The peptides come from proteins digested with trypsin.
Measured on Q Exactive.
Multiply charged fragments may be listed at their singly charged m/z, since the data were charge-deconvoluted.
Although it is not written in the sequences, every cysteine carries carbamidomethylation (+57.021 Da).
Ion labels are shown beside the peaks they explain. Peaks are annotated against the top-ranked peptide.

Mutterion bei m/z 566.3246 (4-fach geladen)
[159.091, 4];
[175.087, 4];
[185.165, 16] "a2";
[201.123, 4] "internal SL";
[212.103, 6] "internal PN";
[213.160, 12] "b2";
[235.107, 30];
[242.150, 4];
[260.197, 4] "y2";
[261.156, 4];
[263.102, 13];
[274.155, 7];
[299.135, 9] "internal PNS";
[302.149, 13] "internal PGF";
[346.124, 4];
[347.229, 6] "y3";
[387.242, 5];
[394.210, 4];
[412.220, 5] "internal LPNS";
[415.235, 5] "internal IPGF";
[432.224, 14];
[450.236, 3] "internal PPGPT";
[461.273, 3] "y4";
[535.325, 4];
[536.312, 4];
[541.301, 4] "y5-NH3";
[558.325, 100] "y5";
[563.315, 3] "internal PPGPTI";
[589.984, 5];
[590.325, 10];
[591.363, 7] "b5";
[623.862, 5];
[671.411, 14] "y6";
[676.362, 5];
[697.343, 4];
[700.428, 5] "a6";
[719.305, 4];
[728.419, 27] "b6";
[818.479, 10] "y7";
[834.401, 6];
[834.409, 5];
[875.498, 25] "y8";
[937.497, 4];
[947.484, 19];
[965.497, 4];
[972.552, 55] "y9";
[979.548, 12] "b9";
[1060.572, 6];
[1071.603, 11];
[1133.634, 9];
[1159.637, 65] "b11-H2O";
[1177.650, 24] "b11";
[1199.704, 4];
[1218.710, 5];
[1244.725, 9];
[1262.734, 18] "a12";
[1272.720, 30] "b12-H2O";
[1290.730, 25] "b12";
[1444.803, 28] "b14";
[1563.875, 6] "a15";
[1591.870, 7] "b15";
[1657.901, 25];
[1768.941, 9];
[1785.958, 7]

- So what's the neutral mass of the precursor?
  Subtract 1.00728 from the m/z and multiply the result by 4: 2261.269 Da.

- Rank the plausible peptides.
  VILHQHPPGPTIPGFLPNSLK (confidence 0.99)

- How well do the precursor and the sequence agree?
  By calculation the m/z is 566.3244, which means an error of +0.4 ppm.

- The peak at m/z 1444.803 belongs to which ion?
  The ion b14 accounts for m/z 1444.803: the first 14 residues (VILHQHPPGPTIPG), charge 1+.

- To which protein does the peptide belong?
  Failed axon connections homolog (NEMVEDRAFT_v1g98829, A7RZI7), residues 1 to 21.

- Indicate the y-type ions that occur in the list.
  y2, y3, y4, y5, y6, y7, y8 and y9.